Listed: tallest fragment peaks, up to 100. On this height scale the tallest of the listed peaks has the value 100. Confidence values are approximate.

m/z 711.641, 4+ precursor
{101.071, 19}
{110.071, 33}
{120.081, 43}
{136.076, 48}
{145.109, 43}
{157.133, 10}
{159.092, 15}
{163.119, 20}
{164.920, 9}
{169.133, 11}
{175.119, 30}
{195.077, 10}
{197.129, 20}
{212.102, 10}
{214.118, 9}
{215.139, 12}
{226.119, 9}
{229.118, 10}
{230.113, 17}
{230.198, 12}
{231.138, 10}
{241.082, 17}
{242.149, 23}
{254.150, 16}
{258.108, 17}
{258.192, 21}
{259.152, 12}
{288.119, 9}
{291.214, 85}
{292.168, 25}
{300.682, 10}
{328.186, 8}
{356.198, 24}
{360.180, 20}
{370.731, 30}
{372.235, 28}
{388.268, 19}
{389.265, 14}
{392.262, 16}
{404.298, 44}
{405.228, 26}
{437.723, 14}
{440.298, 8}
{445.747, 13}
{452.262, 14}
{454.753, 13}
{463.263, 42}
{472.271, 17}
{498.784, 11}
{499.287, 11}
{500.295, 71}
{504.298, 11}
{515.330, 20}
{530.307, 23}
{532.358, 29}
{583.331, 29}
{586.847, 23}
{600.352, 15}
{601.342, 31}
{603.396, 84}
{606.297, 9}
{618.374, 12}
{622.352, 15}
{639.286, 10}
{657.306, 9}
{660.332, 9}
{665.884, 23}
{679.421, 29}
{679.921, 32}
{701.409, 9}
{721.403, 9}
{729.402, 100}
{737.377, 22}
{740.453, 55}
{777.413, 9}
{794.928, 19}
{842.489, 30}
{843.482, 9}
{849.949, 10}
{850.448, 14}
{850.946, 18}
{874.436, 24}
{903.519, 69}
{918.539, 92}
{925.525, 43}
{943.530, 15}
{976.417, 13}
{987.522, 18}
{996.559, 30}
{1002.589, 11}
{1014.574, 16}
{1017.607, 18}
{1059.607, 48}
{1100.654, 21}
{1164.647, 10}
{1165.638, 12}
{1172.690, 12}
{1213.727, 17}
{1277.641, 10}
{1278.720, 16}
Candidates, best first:
- [iTRAQ4plex]-NLQTQLTALQEEGTLGVYHAQLK[iTRAQ4plex]: 99%
Mods: an iTRAQ 4-plex tag on the N-terminus and an iTRAQ 4-plex tag on K23
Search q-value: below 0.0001
Species: Mus musculus
Residues the ladder does not order: L9-Q10, G13-T14
Assignments: {"y(1)": 291.21, "y(2)": 404.30, "y(3)": 532.36, "y(4)": 603.40, "y(5)": 740.45, "y(5)++": 370.73, "y(6)": 903.52, "y(6)++": 452.26, "y(7)": 1002.59, "y(8)": 1059.61, "y(8)++": 530.31, "y(9)": 1172.69, "y(9)++": 586.85, "y(11)++": 665.88, "y(13)++": 794.93, "b(1)": 259.15, "b(2)": 372.24, "b(3)": 500.30, "b(4)": 601.34, "b(5)": 729.40, "b(6)": 842.49, "b(7)": 943.53, "b(8)": 1014.57, "y(3)-NH3": 515.33, "y(12)-H2O++": 721.40, "y(14)-H2O++": 849.95, "y(14)-NH3++": 850.45, "b(4)-H2O": 583.33, "b(7)-H2O": 925.53, "b(8)-H2O": 996.56, "a(5)": 701.41, "int. LT-H2O": 197.13, "int. QT-H2O": 212.10, "int. LT": 215.14, "int. QT": 230.11, "int. LQ": 242.15, "int. QE": 258.11, "int. EGT": 288.12, "immonium Q": 101.07, "immonium H": 110.07, "immonium Y": 136.08, "intact tag": 145.11, "y(14)-NH3++ iso1": 850.95}

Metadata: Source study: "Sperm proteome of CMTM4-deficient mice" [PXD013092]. The sample was obtained from Mus musculus. Experimental condition: material: sperm; itraq mix: Cmtm4 knockout and wild type. Cleaved with trypsin. The measurements were made on Q Exactive.